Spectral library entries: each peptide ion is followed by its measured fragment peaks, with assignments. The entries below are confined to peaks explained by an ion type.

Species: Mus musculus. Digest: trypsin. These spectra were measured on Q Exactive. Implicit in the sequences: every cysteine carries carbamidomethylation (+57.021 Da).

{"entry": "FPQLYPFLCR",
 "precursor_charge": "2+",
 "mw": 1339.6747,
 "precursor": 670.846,
 "peaks": [[101.072, 47, "immonium Q"], [120.081, 60, "immonium F"], [136.076, 41, "immonium Y"], [158.092, 7, "y1-NH3+"], [175.119, 19, "y1+"], [198.124, 12, "internal PQ-CO"], [214.155, 9, "internal QL-CO"], [217.134, 28, "a2+"], [226.119, 67, "internal PQ"], [242.150, 7, "internal QL"], [245.129, 20, "b2+"], [318.124, 6, "y2-NH3+"], [339.203, 39, "internal PQL"], [346.681, 9, "y5++"], [373.188, 18, "b3+"], [486.271, 8, "b4+"], [502.266, 7, "internal PQLY"], [595.302, 8, "y4+"], [597.312, 11, "y9++"], [675.330, 10, "y5-NH3+"], [692.355, 100, "y5+"], [855.419, 55, "y6+"], [968.503, 49, "y7+"], [1079.533, 12, "y8-NH3+"], [1096.564, 30, "y8+"]]}
Match confidence: confident